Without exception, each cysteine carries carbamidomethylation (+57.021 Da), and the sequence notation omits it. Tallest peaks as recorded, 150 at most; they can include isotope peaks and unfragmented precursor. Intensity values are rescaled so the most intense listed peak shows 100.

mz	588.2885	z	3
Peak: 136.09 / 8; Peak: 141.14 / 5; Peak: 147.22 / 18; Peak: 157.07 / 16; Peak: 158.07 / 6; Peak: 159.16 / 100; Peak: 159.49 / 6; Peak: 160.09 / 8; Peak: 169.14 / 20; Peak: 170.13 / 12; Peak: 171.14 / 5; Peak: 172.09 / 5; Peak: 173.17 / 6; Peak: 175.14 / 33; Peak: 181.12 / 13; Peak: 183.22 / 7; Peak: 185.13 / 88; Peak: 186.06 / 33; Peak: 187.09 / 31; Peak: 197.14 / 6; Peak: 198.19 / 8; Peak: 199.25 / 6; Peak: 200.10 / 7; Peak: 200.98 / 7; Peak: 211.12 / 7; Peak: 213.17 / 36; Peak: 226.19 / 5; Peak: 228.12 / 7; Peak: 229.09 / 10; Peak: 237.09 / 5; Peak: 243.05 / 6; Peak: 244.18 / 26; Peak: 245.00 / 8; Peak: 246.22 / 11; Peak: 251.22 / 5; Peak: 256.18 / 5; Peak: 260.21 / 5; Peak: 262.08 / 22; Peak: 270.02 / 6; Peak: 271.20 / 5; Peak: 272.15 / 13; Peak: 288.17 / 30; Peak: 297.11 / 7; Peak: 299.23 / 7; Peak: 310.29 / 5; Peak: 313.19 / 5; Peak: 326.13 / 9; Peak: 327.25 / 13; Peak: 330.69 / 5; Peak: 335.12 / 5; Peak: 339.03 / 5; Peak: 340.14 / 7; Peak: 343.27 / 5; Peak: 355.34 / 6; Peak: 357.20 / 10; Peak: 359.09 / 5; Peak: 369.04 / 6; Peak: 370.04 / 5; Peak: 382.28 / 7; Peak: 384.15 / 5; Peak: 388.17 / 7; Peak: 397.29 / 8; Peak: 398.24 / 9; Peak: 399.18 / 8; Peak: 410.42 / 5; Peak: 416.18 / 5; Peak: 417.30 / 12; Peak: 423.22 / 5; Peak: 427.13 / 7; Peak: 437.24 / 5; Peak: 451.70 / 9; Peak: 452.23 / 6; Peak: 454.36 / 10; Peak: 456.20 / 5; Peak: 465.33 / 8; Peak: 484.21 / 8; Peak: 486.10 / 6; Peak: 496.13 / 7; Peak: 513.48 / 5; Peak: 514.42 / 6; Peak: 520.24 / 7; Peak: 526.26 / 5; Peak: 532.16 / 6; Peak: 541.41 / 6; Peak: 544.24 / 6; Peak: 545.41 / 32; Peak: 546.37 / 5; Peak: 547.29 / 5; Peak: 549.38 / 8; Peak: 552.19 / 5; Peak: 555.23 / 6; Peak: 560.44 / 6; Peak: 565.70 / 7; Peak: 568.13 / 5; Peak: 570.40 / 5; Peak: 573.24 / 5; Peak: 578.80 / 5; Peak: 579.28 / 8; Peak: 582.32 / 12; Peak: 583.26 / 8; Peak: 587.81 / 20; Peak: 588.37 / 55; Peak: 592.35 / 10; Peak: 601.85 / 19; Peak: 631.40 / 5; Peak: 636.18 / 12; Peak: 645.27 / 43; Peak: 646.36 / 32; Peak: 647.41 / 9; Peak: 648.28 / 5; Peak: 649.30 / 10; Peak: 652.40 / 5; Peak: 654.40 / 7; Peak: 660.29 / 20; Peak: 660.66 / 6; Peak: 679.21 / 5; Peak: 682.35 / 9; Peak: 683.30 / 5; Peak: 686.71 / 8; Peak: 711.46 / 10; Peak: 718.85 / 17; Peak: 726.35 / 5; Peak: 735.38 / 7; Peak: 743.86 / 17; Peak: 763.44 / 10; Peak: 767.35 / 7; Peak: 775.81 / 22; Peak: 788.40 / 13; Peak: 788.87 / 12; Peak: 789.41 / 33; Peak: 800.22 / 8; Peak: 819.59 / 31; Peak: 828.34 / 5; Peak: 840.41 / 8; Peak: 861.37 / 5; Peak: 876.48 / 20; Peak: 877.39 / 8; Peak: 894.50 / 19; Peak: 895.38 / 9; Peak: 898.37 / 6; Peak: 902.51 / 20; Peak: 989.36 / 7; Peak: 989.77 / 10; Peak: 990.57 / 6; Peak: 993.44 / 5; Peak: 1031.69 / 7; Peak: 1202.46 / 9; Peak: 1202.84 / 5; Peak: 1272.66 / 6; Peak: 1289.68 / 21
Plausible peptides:
* VLNM[+15.9949]SGNEIEDKELR - confident
PTMs: oxidation on M4 | Intensity explained: 29% | Cleavages seen: 11 of 14 | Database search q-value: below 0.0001 | Neutral mass: 1761.844 Da | Order not shown by the fragments: V1-L2, G6-E8
Matched peaks: 157.07 is y(1)-H2O, 175.14 is y(1), 185.13 is a(2), 213.17 is b(2), 288.17 is y(2), 299.23 is a(3), 327.25 is b(3), 417.30 is y(3), 451.70 is y(7)²⁺, 456.20 is b(4)-H2O, 545.41 is y(4), 546.37 is y(4) isotope, 582.32 is prec-H2O³⁺, 601.85 is y(10)²⁺, 645.27 is y(11)²⁺, 660.29 is y(5), 718.85 is y(12)²⁺, 775.81 is y(13)²⁺, 789.41 is y(6), 861.37 is b(8), 902.51 is y(7), 1289.68 is y(11)

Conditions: Source species: Prymnesium parvum. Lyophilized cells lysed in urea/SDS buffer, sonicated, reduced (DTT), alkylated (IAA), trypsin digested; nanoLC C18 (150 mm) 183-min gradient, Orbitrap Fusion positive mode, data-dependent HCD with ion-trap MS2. Conditions of this sample: strain: 12B1; material: lyophilized cell pellet; extract: tryptic peptides (urea/SDS lysate). The sample was digested using trypsin. Instrument used: Orbitrap Fusion. Fragmentation used: HCD. Expect fragment mass errors of up to 0.5 m/z.